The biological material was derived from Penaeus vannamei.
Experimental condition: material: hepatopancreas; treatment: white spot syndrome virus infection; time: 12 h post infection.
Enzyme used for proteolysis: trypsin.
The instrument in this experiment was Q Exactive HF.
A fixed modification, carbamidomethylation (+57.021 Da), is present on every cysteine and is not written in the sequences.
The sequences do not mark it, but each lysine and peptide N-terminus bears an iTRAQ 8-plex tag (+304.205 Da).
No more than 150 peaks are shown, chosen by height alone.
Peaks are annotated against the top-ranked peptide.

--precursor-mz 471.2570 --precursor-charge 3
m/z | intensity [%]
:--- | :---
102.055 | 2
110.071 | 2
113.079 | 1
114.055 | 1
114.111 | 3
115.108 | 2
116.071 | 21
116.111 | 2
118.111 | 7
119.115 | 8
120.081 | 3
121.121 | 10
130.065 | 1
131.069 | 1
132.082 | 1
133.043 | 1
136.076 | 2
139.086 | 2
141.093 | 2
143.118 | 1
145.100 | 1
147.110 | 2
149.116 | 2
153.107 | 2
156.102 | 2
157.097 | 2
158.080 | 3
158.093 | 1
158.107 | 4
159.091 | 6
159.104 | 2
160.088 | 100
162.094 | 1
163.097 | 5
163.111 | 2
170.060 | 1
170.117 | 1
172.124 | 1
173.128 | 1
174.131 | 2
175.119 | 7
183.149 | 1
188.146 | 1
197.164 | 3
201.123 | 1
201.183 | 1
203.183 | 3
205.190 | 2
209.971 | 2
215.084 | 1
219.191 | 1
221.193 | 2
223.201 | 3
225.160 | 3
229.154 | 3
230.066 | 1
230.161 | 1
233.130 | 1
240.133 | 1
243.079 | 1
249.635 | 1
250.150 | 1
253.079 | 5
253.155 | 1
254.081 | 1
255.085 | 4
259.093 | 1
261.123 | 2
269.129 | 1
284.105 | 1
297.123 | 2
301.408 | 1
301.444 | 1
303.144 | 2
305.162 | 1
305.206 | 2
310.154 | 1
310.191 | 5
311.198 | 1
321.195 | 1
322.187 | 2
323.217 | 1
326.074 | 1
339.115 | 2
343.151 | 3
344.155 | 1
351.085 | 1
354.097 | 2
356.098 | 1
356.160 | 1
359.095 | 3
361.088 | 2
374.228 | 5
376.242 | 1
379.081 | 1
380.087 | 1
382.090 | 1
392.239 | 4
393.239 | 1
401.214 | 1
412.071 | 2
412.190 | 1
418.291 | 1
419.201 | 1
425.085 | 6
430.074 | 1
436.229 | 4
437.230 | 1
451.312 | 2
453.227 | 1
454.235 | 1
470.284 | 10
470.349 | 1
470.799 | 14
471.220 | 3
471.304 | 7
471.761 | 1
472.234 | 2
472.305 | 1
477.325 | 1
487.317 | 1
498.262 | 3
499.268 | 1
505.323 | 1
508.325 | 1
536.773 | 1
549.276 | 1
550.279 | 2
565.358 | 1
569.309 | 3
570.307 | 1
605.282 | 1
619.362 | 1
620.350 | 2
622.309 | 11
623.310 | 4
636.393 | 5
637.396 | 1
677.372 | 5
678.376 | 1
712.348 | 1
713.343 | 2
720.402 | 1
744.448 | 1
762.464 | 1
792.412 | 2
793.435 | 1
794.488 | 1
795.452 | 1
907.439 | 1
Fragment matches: tag reporter 114.111, tag reporter 115.108, tag reporter 116.111, tag reporter 118.111, tag reporter 119.115, tag reporter 121.121, y1-NH3 158.093, Imm-W 159.091, y1 175.119, y4-NH3²⁺ 303.144, y2-NH3 305.162, y2 322.187, b1 392.239, b1 iso1 393.239, y3-NH3 419.201, y3 436.229, y3 iso1 437.230, a2 477.325, b2-H2O 487.317, b2 505.323, y4-NH3 605.282, b3 620.350, y4 622.309, y4 iso1 623.310, b4 677.372, b4 iso1 678.376, y6 792.412, y7 907.439
Ranked matches: {"SLDGLWNFR": 0.99}
Mods: only the fixed ones | Chemical formula: C58[13C]7H98N17[15N]O17 | Explained intensity: 21% | Cleavages seen: 8 of 8 | Neutral mass: 1410.749 Da